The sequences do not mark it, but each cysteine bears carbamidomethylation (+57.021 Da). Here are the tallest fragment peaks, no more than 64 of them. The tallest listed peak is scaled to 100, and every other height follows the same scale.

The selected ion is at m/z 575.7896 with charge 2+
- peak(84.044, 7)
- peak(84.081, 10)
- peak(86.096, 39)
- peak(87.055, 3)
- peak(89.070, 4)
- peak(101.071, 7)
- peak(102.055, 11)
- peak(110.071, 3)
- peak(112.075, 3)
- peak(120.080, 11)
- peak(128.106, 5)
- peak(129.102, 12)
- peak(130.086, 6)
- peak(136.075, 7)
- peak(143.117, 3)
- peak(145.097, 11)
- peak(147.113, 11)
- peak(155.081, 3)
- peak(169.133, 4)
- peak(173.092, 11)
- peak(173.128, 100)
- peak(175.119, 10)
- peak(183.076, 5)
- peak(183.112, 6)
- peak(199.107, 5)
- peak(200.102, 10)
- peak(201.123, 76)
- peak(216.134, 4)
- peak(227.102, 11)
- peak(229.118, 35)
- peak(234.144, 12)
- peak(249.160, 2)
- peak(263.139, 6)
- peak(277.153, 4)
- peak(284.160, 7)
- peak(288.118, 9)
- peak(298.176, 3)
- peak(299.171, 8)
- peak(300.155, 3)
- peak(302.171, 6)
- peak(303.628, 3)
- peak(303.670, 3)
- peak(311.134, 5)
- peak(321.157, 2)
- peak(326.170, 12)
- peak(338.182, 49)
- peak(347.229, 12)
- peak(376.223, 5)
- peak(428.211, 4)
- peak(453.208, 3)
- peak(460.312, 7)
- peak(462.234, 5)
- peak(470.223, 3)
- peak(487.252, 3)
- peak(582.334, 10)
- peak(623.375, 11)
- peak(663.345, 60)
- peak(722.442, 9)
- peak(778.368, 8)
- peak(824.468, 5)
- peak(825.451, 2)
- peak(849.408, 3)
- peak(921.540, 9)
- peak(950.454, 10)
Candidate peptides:
- SITADPLDYR [99%]
Error: -1.7 ppm | Bond coverage: 7 of 9 | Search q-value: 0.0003 | Protein's organism: Homo sapiens | Order not fixed by the main ion series: S1-I2, P6-L7
Annotation: 86.096 imm. L/I; 136.075 imm. Y; 145.097 internal-TA-CO; 155.081 internal-TA-H2O; 173.092 internal-TA; 173.128 a2; 175.119 y1; 183.112 b2-H2O; 201.123 b2; 284.160 b3-H2O; 288.118 internal-TAD; 302.171 b3; 321.157 y2-NH3; 326.170 internal-DPL; 338.182 y2; 453.208 y3; 470.223 b5-H2O; 663.345 y5; 778.368 y6; 849.408 y7; 950.454 y8
Probably mixed in: VEAQVYILSK, charge 2, m/z 575.33; its peaks: 147.113 y1; 229.118 b2; 234.144 y2; 300.155 b3; 347.229 y3; 428.211 b4; 460.312 y4; 623.375 y5; 722.442 y6; 921.540 y8

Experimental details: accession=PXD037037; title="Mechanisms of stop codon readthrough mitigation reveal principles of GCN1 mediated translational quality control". Species in the dataset: Caenorhabditis elegans and Homo sapiens. enzyme=trypsin. Tandem mass spectra were obtained on Q Exactive HF by means of HCD fragmentation.